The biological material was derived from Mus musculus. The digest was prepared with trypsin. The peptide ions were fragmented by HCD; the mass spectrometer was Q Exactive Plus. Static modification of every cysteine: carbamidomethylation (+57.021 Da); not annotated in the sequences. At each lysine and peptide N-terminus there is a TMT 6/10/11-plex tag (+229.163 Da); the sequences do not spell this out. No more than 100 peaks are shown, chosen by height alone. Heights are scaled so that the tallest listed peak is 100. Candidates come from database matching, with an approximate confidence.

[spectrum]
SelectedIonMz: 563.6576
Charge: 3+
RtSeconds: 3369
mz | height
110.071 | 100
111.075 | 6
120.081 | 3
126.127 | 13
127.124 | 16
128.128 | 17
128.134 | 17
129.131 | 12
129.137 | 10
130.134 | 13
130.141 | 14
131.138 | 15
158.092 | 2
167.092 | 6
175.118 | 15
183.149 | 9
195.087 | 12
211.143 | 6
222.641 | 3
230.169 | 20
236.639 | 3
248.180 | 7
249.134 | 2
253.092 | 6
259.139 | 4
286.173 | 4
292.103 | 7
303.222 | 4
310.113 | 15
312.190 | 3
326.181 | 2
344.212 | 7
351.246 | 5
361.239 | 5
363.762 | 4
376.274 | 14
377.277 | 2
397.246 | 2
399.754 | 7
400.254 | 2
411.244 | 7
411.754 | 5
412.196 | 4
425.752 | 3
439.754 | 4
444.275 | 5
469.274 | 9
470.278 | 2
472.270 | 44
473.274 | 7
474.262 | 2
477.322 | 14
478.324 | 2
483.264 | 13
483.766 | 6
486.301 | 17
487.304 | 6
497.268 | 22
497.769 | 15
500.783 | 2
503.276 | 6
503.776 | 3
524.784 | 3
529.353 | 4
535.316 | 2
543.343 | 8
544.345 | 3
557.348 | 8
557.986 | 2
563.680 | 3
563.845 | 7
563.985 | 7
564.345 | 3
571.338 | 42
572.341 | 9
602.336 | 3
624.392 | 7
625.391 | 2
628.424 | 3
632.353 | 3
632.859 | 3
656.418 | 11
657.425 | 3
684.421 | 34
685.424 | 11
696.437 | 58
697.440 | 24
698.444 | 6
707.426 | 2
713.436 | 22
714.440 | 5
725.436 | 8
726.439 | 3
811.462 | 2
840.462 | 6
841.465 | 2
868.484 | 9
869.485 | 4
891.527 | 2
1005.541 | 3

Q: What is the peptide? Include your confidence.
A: NQVLHGDPLPLTR, very high

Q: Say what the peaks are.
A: 110.071 [Imm-H] | 111.075 [Imm-H+i] | 126.127 [reporter] | 127.124 [reporter] | 128.128 [reporter] | 128.134 [reporter] | 129.131 [reporter] | 129.137 [reporter] | 130.134 [reporter] | 130.141 [reporter] | 131.138 [reporter] | 158.092 [y1-NH3] | 167.092 [internal HG-CO] | 175.118 [y1] | 183.149 [internal PL-CO] | 195.087 [internal HG] | 211.143 [internal PL] | 230.169 [intact tag] | 259.139 [y2-NH3] | 310.113 [internal HGD] | 312.190 [internal PLT] | 344.212 [b1] | 411.244 [b5^2] | 439.754 [b6^2] | 444.275 [a2] | 469.274 [y4-NH3] | 470.278 [y4-NH3+i] | 472.270 [b2] | 473.274 [b2+i] | 486.301 [y4] | 487.304 [y4+i] | 497.268 [b7^2] | 497.769 [b7^2+i] | 503.276 [y9^2] | 503.776 [y9^2+i] | 543.343 [a3] | 544.345 [a3+i] | 557.986 [precursor-NH3^3] | 571.338 [b3] | 572.341 [b3+i] | 602.336 [b9^2] | 684.421 [b4] | 685.424 [b4+i] | 696.437 [y6] | 697.440 [y6+i] | 698.444 [y6+2i] | 811.462 [y7] | 868.484 [y8] | 869.485 [y8+i] | 1005.541 [y9]

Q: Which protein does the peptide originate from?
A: WD repeat and HMG-box DNA-binding protein 1 (Wdhd1, P59328), residues 604 to 616.